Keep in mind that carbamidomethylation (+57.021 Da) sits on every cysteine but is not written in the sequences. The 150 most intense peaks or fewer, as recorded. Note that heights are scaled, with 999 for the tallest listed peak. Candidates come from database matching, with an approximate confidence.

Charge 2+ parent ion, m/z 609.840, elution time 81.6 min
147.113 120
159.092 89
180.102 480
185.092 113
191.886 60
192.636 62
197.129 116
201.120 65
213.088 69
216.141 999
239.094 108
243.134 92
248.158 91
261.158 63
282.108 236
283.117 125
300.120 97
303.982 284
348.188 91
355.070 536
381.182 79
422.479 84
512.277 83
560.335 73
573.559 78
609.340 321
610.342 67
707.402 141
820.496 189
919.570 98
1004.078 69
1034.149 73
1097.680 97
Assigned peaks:
mz,ion
147.113,y(1) +K
261.158,y(2) +N
348.188,y(3) +S
560.335,y(5) +IV
707.402,y(6) +F
820.496,y(7) +L
919.570,y(8) +V
213.088,b(2) +DP
300.120,b(3) +S
512.277,b(5) +VL
282.108,b(3)-18
381.182,b(4)-18
185.092,a(2)
Possible peptides: {"DPSVLFIVSNK": "firm"}
Modifications: none
Chemical formula: C56H91N13O17
Monoisotopic mass: 1217.6656 Da
Cleavages seen: 8 of 10
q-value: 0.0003
From protein: P-type phospholipid transporter (abca7, A0A8M3B3V5)
Position in protein: 2312-2322
Organism: Danio rerio
Order taken from the database: D1-P2, I7-V8

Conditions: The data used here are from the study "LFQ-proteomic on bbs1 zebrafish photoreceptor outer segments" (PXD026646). Sample: Danio rerio. Conditions of this sample: material: photoreceptor outer segments (retina); genotype: wild type sibling; time: adult, 5 months; extract: sucrose gradient enriched outer segments. Peptides were produced with trypsin as the protease. Fragmentation by HCD; spectra measured on Q Exactive HF.